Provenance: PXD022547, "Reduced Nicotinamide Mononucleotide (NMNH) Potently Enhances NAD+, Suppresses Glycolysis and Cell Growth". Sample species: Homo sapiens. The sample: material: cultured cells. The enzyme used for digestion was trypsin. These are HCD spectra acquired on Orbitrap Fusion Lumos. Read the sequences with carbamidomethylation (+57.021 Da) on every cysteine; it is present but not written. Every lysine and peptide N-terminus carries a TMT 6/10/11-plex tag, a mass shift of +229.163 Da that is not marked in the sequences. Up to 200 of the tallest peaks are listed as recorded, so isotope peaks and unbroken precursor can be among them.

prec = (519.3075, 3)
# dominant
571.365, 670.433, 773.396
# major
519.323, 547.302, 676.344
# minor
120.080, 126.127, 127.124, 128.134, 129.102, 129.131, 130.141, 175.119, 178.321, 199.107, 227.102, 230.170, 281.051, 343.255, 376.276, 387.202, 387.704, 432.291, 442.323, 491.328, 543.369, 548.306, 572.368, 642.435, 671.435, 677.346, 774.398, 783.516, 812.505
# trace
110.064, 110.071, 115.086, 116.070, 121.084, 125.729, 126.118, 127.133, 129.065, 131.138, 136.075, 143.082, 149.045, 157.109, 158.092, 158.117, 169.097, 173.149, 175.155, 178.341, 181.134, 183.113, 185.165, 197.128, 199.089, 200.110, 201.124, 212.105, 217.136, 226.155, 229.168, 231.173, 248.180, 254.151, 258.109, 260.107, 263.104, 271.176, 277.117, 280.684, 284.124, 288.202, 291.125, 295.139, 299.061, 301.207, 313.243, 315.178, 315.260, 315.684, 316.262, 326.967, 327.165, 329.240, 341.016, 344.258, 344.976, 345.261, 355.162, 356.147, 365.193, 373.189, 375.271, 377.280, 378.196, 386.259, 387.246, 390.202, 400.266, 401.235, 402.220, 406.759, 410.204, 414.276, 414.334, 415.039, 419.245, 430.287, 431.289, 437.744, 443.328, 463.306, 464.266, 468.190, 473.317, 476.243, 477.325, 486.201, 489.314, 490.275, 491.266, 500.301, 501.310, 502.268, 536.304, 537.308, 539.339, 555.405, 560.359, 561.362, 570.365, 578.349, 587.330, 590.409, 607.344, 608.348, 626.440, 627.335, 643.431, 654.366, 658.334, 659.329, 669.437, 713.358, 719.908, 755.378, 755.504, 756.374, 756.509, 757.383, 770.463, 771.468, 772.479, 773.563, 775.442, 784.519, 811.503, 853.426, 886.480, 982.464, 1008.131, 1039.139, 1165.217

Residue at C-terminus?
That is arginine (R).

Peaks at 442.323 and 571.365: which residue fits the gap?
Delta = 129.042; match: glutamate (E) (residue mass 129.043).

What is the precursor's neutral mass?
1554.901 Da, found by subtracting 1.00728 from the m/z and multiplying the difference by 3.

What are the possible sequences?
LVEVIPEGAMLR [0.99]

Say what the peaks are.
175.12 y1 +R | 288.20 y2 +L | 419.25 y3 +M | 490.28 y4 +A | 547.30 y5 +G | 676.34 y6 +E | 773.40 y7 +P | 387.20 y7 2+ | 886.48 y8 +I | 343.26 b1 +L | 442.32 b2 +V | 571.37 b3 +E | 670.43 b4 +V | 783.52 b5 +I | 157.11 y1-H2O | 158.09 y1-NH3 | 271.18 y2-NH3 | 401.24 y3-H2O | 402.22 y3-NH3 | 658.33 y6-H2O | 756.37 y7-NH3 | 378.20 y7-H2O 2+ | 315.26 a1 | 543.37 a3 | 642.44 a4 | 129.07 int(GA) | 199.11 int(PE-CO) | 227.10 int(PE) | 258.11 int(EGA) | 260.11 int(GAM) | 284.12 int(PEG) | 355.16 int(PEGA) | 373.19 int(GAML) | 486.20 int(PEGAM) | 230.17 intact tag | 126.12 tag reporter | 126.13 tag reporter | 127.12 tag reporter | 127.13 tag reporter | 128.13 tag reporter | 129.13 tag reporter | 130.14 tag reporter | 131.14 tag reporter | 200.11 int(PE-CO) iso1 | 231.17 intact tag iso1 | 316.26 a1 iso1 | 344.26 b1 iso1 | 387.70 y7 2+ iso1 | 443.33 b2 iso1 | 548.31 y5 iso1 | 572.37 b3 iso1 | 671.44 b4 iso1 | 677.35 y6 iso1 | 757.38 y7-NH3 iso1 | 774.40 y7 iso1 | 784.52 b5 iso1

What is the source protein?
Threonylcarbamoyladenosine tRNA methylthiotransferase (CDKAL1, Q5VV42), residues 278 to 289.

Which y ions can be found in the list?
y1, y2, y3, y4, y5, y6, y7 and y8.